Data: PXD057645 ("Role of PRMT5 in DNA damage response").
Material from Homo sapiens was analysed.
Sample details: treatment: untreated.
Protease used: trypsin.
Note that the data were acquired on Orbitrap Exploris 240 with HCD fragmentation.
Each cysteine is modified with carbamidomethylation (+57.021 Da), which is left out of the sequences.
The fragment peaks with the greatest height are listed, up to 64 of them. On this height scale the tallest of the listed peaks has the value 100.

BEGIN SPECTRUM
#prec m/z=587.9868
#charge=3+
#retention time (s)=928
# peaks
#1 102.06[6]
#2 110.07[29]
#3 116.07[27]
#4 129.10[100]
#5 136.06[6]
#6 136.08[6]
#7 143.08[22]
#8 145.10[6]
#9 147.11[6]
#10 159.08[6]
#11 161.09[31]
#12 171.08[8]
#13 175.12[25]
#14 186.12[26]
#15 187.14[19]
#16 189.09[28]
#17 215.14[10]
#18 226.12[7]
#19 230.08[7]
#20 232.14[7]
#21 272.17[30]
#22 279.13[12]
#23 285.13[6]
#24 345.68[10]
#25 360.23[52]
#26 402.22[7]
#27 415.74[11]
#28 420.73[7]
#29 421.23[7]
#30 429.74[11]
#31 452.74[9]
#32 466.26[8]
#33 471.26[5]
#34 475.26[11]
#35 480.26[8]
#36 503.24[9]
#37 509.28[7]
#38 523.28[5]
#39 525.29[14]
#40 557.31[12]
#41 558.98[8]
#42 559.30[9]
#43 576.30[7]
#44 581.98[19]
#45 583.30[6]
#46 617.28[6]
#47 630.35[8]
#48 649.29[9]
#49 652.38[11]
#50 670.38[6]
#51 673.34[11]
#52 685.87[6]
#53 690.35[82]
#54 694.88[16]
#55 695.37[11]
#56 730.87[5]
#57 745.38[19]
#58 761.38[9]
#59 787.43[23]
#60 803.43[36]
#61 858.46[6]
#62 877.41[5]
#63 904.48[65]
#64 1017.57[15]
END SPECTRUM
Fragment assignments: y1 +R = 175.12 | y2 +G = 232.14 | y3 +K = 360.23 | y4 +D = 475.26 | y6 +TN = 690.35 | y6²⁺ = 345.68 | y7 +I = 803.43 | y7²⁺ = 402.22 | y8 +T = 904.48 | y8²⁺ = 452.74 | y9 +I = 1017.57 | y9²⁺ = 509.28 | y11²⁺ +NK = 630.35 | y12²⁺ +E = 694.88 | y14²⁺ +GK = 787.43 | y14³⁺ = 525.29 | y15³⁺ +T = 558.98 | b2 +ST = 189.09 | b5 +GKE = 503.24 | b7 +NK = 745.38 | b8 +I = 858.46 | b8²⁺ = 429.74 | b9²⁺ +T = 480.26 | y12-H2O²⁺ = 685.87 | b2-H2O = 171.08 | b8-H2O²⁺ = 420.73 | b9-H2O²⁺ = 471.26 | a2 = 161.09 | prec-H2O³⁺ = 581.98 | internal TG = 159.08 | internal GK = 186.12 | internal IT-CO = 187.14 | internal IT = 215.14 | internal ND = 230.08 | imm E = 102.06 | y15³⁺+i = 559.30
Proposed peptide: STGKENKITITNDKGR
Probability correct: 0.99
Modifications: none | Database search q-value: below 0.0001